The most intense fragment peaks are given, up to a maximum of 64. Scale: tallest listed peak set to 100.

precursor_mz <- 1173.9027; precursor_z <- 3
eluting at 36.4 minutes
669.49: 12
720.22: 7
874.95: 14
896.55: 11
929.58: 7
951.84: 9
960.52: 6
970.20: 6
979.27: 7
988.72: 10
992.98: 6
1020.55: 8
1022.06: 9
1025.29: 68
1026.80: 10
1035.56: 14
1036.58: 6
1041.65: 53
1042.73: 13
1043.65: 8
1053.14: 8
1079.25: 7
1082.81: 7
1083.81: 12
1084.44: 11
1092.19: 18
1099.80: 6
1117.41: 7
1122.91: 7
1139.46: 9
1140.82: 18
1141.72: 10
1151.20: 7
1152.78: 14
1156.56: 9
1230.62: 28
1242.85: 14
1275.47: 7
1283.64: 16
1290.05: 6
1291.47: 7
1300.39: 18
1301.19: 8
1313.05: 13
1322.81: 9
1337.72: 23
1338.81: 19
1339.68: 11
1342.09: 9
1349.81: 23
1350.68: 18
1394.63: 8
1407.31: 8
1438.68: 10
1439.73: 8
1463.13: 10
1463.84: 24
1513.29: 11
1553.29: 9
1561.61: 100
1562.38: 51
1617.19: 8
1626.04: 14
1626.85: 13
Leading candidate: GLVEPVNIVDNGDGTHTVTYTPSQEGPYM(+15.99)VSVK
ID confidence: 90%
Theoretical neutral mass: 3518.6875 Da
Mass error: -0.4 ppm
Cleavages seen: 14 of 32
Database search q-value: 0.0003
Protein: Filamin B (FLNB, A0A5F5PVA4)
Protein's organism: Equus caballus
Order not fixed by the main ion series: G1-L2, P5-V6, N7-I8, N11-D13, G14-T15, H16-Y20, S23-Q24, G26-K33
Ions assigned: 896.55 is y(8); 1025.29 is y(9); 1337.72 is y(12); 669.49 is y(12)++; 1438.68 is y(13); 1020.55 is y(18)++; 1099.80 is y(20)++; 1242.85 is y(23)++; 1300.39 is y(24)++; 1349.81 is y(25)++; 1463.13 is y(27)++; 1561.61 is y(29)++; 1626.04 is y(30)++; 1084.44 is y(30)+++; 1117.41 is y(31)+++; 1322.81 is b(13); 1041.65 is b(20)++; 1092.19 is b(21)++; 1140.82 is b(22)++; 1313.05 is b(25)++; 1338.81 is y(12) iso1; 1439.73 is y(13) iso1

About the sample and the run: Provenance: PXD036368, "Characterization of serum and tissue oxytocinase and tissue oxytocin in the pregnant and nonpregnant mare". Origin (species): Equus caballus. The proteins underwent trypsin digestion. The instrument used was Orbitrap Fusion. Fragment tolerance: 0.5 m/z.